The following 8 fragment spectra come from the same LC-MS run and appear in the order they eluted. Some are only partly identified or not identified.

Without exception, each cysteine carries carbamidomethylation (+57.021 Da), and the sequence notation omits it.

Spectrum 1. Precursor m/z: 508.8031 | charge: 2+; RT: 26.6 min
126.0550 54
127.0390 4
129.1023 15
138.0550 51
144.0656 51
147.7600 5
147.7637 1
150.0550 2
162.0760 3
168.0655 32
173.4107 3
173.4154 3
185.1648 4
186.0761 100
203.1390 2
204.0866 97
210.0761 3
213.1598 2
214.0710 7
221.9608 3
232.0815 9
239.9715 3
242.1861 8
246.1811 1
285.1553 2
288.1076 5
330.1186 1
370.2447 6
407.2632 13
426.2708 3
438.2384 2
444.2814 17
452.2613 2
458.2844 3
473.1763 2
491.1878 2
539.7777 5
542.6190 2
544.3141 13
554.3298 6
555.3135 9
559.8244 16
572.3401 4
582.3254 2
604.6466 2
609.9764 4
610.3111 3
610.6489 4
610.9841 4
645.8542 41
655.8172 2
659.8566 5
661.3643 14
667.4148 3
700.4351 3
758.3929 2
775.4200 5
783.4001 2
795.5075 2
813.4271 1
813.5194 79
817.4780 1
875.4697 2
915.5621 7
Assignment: IKQPT[Glycan:O-HexNAc1]VK
Assignment confidence: 90%
Modifications: O-linked sugar of composition HexNAc1 on T5
Cleavages seen: 5 of 6
Measured neutral mass: 1015.592 Da
Annotated peaks: 246.1811: y2, 444.2814: y4, 572.3401: y5, 700.4351: y6, 242.1861: b2, 370.2447: b3, 667.4148: b6, 129.1023: y1-H2O, 426.2708: y4-H2O, 554.3298: y5-H2O, 555.3135: y5-NH3, 138.0550: oxonium HexNAc fragment, 144.0656: oxonium HexNAc fragment, 168.0655: oxonium HexNAc-2H2O, 186.0761: oxonium HexNAc-H2O, 204.0866: oxonium HexNAc, 407.2632: Y0++, 813.5194: Y0

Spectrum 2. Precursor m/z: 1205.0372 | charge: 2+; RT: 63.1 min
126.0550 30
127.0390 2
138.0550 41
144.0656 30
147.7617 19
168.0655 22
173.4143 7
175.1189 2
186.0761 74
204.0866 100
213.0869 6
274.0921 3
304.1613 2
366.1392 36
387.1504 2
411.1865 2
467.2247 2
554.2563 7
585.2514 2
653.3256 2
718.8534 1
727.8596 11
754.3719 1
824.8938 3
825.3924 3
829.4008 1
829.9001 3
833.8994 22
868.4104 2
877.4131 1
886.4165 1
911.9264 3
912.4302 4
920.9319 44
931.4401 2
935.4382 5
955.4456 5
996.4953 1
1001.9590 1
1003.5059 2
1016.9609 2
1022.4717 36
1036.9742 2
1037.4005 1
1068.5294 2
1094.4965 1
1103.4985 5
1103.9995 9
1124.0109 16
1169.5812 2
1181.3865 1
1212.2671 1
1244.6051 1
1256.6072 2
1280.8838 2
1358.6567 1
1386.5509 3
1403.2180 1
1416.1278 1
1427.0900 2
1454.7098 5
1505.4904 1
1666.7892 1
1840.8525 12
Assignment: SSPDPTSTLSNTVSYER plus O-linked sugar of composition HexNAc2Hex1 (+568.212 Da), site not determined
Assignment confidence: 90%
Measured neutral mass: 2408.060 Da
Annotated peaks: 175.1189: y1, 304.1613: y2, 467.2247: y3, 554.2563: y4, 653.3256: y5, 754.3719: y6, 868.4104: y7, 955.4456: y8, 1068.5294: y9, 1169.5812: y10, 1256.6072: y11, 1454.7098: y13, 727.8596: y13++, 1666.7892: y15, 833.8994: y15++, 877.4131: y16++, 387.1504: b4, 585.2514: b6, 886.4165: b9, 718.8534: y13-H2O++, 824.8938: y15-H2O++, 825.3924: y15-NH3++, 138.0550: oxonium HexNAc fragment, 144.0656: oxonium HexNAc fragment, 168.0655: oxonium HexNAc-2H2O, 186.0761: oxonium HexNAc-H2O, 204.0866: oxonium HexNAc, 366.1392: oxonium HexHexNAc, 920.9319: Y0++, 1022.4717: Y1++, 1840.8525: Y0, 213.0869: int PD, 411.1865: int PDPT

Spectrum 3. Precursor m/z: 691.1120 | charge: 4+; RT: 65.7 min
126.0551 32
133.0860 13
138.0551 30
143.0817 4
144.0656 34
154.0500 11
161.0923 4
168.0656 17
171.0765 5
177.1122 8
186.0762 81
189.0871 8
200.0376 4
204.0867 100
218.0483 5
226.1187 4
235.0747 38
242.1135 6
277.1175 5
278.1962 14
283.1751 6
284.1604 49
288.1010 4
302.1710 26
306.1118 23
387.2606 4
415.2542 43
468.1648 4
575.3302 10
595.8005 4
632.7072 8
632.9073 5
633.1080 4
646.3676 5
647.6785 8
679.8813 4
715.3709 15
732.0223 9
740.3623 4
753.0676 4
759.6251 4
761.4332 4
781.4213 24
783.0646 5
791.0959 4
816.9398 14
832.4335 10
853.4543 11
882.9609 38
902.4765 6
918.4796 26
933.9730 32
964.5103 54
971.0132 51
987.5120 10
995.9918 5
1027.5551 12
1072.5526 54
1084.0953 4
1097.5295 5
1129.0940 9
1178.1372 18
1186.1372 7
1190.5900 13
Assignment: not identified
Measured neutral mass: 2760.419 Da

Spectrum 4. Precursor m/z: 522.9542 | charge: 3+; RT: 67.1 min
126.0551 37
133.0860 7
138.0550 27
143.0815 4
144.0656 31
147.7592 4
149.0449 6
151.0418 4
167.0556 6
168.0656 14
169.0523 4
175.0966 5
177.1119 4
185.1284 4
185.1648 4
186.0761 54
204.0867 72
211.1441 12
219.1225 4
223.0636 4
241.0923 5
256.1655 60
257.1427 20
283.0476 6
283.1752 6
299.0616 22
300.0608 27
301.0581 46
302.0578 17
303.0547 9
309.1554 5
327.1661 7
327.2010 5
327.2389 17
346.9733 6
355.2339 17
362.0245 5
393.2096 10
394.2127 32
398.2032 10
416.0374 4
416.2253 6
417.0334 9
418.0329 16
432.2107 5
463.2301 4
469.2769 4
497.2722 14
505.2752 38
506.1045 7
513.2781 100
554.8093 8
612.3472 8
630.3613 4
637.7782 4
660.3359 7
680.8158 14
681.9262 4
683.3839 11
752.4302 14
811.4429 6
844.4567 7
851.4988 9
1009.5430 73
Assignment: unknown
Measured neutral mass: 1565.841 Da

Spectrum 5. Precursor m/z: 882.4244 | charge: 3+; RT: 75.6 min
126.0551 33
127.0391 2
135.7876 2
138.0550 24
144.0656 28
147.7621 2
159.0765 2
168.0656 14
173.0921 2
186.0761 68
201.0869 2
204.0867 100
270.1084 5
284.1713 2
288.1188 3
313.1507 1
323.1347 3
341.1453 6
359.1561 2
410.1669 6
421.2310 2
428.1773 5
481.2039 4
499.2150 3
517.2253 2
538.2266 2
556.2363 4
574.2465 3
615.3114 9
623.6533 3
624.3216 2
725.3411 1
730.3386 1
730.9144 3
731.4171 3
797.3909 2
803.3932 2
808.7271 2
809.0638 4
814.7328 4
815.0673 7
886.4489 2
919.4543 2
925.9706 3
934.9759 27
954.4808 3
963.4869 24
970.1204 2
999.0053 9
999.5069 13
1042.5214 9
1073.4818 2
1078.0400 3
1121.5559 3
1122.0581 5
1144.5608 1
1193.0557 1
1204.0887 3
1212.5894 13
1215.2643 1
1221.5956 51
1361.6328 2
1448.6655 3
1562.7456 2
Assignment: EASASAGPPILSGTCLTVDGHHHK with O-linked sugar of composition HexNAc1 (+203.079 Da) (unlocalised)
Assignment confidence: 90%
Measured neutral mass: 2644.251 Da
Annotated peaks: 284.1713: y2, 421.2310: y3, 615.3114: y5, 730.3386: y6, 1361.6328: y12, 1448.6655: y13, 886.4489: y16++, 934.9759: y17++, 963.4869: y18++, 999.0053: y19++, 1042.5214: y20++, 1078.0400: y21++, 1121.5559: y22++, 201.0869: b2, 288.1188: b3, 359.1561: b4, 517.2253: b6, 574.2465: b7, 925.9706: y17-H2O++, 954.4808: y18-H2O++, 270.1084: b3-H2O, 341.1453: b4-H2O, 428.1773: b5-H2O, 499.2150: b6-H2O, 556.2363: b7-H2O, 173.0921: a2, 138.0550: oxonium HexNAc fragment, 144.0656: oxonium HexNAc fragment, 168.0656: oxonium HexNAc-2H2O, 186.0761: oxonium HexNAc-H2O, 204.0867: oxonium HexNAc, 814.7328: Y0+++, 159.0765: int AS, 313.1507: int SAGP, 815.0673: Y0+++ iso1, 999.5069: y19++ iso1, 1122.0581: y22++ iso1

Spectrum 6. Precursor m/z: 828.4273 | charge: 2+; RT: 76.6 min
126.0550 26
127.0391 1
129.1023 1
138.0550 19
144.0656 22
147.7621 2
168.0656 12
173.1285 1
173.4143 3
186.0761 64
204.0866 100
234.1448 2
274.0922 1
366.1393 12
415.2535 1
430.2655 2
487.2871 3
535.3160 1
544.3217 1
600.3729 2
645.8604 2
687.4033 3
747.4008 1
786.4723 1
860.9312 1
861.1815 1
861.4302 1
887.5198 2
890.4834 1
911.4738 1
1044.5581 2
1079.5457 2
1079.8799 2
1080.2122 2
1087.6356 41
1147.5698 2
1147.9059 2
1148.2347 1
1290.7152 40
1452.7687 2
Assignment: SLTVSLGPVSK, carrying O-linked sugar of composition HexNAc2Hex1 (+568.212 Da) at an undetermined site
Assignment confidence: 90%
Measured neutral mass: 1654.840 Da
Annotated peaks: 234.1448: y2, 430.2655: y4, 487.2871: y5, 600.3729: y6, 687.4033: y7, 786.4723: y8, 887.5198: y9, 129.1023: y1-H2O, 173.1285: a2, 138.0550: oxonium HexNAc fragment, 144.0656: oxonium HexNAc fragment, 168.0656: oxonium HexNAc-2H2O, 186.0761: oxonium HexNAc-H2O, 204.0866: oxonium HexNAc, 366.1393: oxonium HexHexNAc, 544.3217: Y0++, 645.8604: Y1++, 1087.6356: Y0, 1290.7152: Y1

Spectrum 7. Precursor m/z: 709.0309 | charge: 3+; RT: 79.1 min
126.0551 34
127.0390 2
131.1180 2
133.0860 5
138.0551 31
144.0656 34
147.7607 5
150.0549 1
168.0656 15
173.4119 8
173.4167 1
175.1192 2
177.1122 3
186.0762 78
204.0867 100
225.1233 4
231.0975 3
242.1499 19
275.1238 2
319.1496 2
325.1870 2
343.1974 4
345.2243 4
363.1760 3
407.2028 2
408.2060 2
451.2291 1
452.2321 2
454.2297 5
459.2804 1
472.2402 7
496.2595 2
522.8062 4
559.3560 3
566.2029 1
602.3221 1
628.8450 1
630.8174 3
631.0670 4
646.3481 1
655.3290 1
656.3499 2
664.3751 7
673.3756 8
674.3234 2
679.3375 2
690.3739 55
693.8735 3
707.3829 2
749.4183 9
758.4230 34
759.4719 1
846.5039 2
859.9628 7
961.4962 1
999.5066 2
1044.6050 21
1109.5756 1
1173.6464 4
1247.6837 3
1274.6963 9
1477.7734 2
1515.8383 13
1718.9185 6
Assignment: IQTEPTSSLTLGLR + O-linked sugar of composition HexNAc3 (+609.238 Da) (site open)
Assignment confidence: 90%
Measured neutral mass: 2124.071 Da
Annotated peaks: 175.1192: y1, 345.2243: y3, 559.3560: y5, 759.4719: y7, 846.5039: y8, 1044.6050: y10, 522.8062: y10++, 1173.6464: y11, 1274.6963: y12, 242.1499: b2, 343.1974: b3, 472.2402: b4, 628.8450: y12-H2O++, 225.1233: b2-NH3, 325.1870: b3-H2O, 454.2297: b4-H2O, 138.0551: oxonium HexNAc fragment, 144.0656: oxonium HexNAc fragment, 168.0656: oxonium HexNAc-2H2O, 186.0762: oxonium HexNAc-H2O, 204.0867: oxonium HexNAc, 758.4230: Y0++, 859.9628: Y1++, 1515.8383: Y0, 1718.9185: Y1, 231.0975: int TE

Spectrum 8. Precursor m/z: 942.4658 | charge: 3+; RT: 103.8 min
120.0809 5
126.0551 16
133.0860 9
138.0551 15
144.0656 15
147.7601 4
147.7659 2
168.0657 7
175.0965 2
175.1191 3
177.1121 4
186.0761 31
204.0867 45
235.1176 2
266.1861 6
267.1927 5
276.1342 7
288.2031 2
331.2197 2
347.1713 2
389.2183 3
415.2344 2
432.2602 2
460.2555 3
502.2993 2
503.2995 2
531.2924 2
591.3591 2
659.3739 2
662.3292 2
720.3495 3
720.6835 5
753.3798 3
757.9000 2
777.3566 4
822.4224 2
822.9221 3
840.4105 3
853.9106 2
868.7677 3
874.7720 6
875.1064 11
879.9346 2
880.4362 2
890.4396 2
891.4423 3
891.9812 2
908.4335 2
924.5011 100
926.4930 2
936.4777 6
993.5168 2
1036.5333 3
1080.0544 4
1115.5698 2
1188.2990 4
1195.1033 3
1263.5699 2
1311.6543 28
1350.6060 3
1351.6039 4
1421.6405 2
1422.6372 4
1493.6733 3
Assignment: unknown
Measured neutral mass: 2824.376 Da

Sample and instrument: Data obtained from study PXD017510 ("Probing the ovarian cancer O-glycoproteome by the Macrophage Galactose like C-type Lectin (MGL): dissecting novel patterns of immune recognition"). Organism(s): Homo sapiens. Cell lysate or neuraminidase-treated conditioned medium digested with trypsin, C18 cleanup, neuraminidase, VVA lectin weak affinity chromatography enrichment of Tn glycopeptides, StageTip desalting; nanoLC Orbitrap Fusion with top-5 HCD and ETD fragmentation. Recorded for this sample: strain: OVCAR-3; material: secretome (conditioned culture medium); genotype: COSMC knockout (SimpleCell); medium: RPMI 1640 with 10% fetal calf serum; health: ovarian cancer; extract: VVA lectin weak affinity chromatography Tn-glycopeptide enrichment. Digestion enzyme: trypsin. Fragmentation was carried out by HCD, with Orbitrap Fusion as the instrument.